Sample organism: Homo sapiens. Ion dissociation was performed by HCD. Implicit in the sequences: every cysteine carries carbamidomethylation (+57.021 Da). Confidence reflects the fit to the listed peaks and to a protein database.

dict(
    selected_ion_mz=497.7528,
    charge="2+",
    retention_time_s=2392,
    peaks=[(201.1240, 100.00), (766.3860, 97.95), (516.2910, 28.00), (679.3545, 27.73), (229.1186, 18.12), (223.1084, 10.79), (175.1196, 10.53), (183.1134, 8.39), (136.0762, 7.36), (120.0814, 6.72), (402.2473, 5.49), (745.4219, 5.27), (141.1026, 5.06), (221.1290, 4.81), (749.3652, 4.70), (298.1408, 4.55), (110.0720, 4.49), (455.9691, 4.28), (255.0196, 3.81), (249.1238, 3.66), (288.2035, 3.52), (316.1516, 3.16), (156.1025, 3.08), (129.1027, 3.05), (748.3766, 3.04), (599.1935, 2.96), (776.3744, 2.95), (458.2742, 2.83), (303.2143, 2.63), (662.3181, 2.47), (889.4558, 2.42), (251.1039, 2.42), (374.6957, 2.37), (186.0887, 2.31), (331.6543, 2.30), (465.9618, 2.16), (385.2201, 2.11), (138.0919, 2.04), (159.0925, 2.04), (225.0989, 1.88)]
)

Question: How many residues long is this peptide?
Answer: 8 residues long.

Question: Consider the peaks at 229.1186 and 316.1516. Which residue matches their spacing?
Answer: Gap of 87.0330 observed, consistent with residue mass 87.0320 for serine (S).

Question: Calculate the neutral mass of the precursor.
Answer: That works out to 993.491 Da: (m/z − 1.00728) × 2.

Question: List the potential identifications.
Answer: DLSYNNLR
Probability correct: 90%
Alternative assignments: DLSYNNIR, probability 10%
Leucine and isoleucine cannot be told apart here.

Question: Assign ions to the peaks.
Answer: 201.1240 a2; 766.3860 y6; 516.2910 y4; 679.3545 y5; 229.1186 b2; 223.1084 SY-CO internal; 175.1196 y1; 136.0762 Y immonium; 402.2473 y3; 749.3652 y6-NH3; 298.1408 b3-H2O; 288.2035 y2; 316.1516 b3; 748.3766 y6-H2O; 251.1039 SY internal; 374.6957 y6-H2O++; 385.2201 y3-NH3